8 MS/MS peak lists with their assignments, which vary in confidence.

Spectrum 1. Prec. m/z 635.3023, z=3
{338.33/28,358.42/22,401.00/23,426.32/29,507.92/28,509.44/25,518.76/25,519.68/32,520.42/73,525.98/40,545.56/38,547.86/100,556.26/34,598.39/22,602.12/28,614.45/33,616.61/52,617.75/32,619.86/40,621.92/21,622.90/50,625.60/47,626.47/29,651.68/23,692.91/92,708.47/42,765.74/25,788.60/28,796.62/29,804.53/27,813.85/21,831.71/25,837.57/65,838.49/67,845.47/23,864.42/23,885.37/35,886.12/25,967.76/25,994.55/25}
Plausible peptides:
1) IYDQLYDEVNMMTIR, 90%
Modifications: none | Theoretical neutral mass: 1902.8856 Da | Mass error: -0.3 ppm | Explained intensity: 18% | Protein match: Nesprin-2 (SYNE2, Q8WXH0) | Precursor neutral mass: 1902.885 Da | Order not shown by the fragments: I1-Y6, D7-E8, M11-R15
Fragment assignments: y4 or b4 (520.42); y5 (651.68); b11++ or y11++ (692.91); y6 (765.74); b6 (796.62); y7 (864.42)

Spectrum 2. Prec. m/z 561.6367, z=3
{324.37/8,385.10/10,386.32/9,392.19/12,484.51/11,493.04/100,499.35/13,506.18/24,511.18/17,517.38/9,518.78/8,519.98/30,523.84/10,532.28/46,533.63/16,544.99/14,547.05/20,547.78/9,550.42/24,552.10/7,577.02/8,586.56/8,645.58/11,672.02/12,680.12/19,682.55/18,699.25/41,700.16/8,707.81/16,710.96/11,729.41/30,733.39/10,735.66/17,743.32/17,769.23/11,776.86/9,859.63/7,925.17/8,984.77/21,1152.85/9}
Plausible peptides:
1) VDVANSLPELLEQQK, 99%
Modifications: none | Theoretical neutral mass: 1681.8887 Da | Mass error: -0.2 ppm | Explained intensity: 44% | Protein match: Nesprin-2 (SYNE2, Q8WXH0) | Precursor neutral mass: 1681.888 Da | Order not shown by the fragments: V1-N5, P8-L10, E12-Q14
Fragment assignments: b4 or y3-H2O (385.10); y8++ (493.04); b5 (499.35); b10++ (519.98); y4 (532.28); b6 (586.56); y5 (645.58); b7 (699.25); b7 13C (700.16); b14++ (769.23); y8 (984.77)

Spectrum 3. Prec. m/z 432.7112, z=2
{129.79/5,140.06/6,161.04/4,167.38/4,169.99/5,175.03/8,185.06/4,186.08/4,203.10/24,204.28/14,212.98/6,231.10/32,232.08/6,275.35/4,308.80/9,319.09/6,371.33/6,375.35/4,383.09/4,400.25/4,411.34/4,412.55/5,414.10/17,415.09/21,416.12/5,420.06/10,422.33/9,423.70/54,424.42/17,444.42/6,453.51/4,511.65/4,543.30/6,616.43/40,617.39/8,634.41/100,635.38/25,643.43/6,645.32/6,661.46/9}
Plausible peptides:
1) M(+15.99)TISPDGK, 95%
Modifications: oxidation on M1 | Theoretical neutral mass: 863.4059 Da | Mass error: +2.3 ppm | Explained intensity: 32% | Protein match: Cell adhesion molecule CEACAM18 (CEACAM18, A8MTB9) | Precursor neutral mass: 863.408 Da | Order not shown by the fragments: M1-T2, I3-P5, G7-K8
Fragment assignments: b2-H2O (231.10); y6++ (308.80); y3 (319.09); precursor-H2O++ (423.70); y6 (616.43); y6 13C (617.39); b6-H2O (643.43); b6 (661.46)

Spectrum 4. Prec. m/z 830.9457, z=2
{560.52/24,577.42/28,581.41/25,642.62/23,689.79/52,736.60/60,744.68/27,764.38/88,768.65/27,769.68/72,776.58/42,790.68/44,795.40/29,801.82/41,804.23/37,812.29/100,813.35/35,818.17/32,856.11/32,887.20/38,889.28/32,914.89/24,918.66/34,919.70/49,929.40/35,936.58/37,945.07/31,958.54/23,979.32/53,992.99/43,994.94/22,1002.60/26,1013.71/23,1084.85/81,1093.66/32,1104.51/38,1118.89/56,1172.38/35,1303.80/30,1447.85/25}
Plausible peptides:
1) VNFSEAFIAWIHVK, 90%
Modifications: none | Theoretical neutral mass: 1659.8773 Da | Mass error: -0.3 ppm | Explained intensity: 15% | Protein match: V-type proton ATPase subunit C 1 (ATP6V1C1, P21283) | Precursor neutral mass: 1659.877 Da | Order not shown by the fragments: V1-N2, F3-E5, I8-A9, W10-K14
Fragment assignments: b5 (577.42); b7 (795.40); b9 (979.32); y8 (1013.71); y9 (1084.85); y12 (1447.85)

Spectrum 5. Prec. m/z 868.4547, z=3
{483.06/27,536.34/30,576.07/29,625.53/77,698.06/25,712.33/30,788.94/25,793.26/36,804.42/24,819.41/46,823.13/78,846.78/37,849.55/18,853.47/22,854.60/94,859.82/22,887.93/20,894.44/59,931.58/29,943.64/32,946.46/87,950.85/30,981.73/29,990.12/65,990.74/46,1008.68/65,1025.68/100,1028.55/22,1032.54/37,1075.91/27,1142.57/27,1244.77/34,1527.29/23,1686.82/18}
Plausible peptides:
1) VVELLASALMDLVQGVYHENSTSK, 90%
Modifications: none | Theoretical neutral mass: 2602.3313 Da | Mass error: +4.2 ppm | Explained intensity: 39% | Protein match: All trans-polyprenyl-diphosphate synthase PDSS2 (PDSS2, Q86YH6) | Precursor neutral mass: 2602.342 Da | Order not shown by the fragments: V1-L5, A8-L9, L12-E19, N20-K24
Fragment assignments: y5 (536.34); b6 or y11++ (625.53); b7 (712.33); y14++ (788.94); y15++ (854.60); y17++ (946.46); y18++ (990.12); y19++ (1025.68); b11 (1142.57)

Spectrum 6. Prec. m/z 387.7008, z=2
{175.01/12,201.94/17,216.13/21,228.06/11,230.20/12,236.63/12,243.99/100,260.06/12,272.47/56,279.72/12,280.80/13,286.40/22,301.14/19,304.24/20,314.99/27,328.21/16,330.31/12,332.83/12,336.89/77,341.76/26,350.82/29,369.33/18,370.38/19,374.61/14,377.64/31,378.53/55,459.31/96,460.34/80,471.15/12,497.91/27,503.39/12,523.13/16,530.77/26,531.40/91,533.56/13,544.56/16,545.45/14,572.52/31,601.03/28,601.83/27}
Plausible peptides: no peptide assigned
Precursor neutral mass: 773.387 Da

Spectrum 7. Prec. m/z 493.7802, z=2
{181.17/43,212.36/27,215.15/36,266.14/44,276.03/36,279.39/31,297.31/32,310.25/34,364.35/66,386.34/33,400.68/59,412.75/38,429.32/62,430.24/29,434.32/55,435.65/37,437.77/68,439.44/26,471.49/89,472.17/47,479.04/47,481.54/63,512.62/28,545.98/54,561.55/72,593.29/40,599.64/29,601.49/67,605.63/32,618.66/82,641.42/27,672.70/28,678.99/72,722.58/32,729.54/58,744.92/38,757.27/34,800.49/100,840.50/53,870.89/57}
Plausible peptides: none found
Precursor neutral mass: 985.546 Da

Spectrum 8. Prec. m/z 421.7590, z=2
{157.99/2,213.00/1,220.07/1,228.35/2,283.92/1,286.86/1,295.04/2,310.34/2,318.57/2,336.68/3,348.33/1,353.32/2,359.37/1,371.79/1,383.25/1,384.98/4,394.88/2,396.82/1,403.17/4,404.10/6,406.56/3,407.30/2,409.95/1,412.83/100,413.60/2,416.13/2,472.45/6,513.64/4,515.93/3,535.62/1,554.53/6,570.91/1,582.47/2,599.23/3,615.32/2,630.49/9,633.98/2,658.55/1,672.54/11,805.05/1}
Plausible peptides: no reliable match
Precursor neutral mass: 841.503 Da

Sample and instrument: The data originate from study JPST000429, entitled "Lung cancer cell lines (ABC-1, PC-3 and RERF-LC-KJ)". The specimen is from Homo sapiens. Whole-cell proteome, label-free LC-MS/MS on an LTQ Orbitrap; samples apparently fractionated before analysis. Proteins were subjected to digestion with trypsin. The peptide ions were fragmented by CID; the mass spectrometer was LTQ Orbitrap. Fragment masses are of low resolution, good to about 0.5 m/z.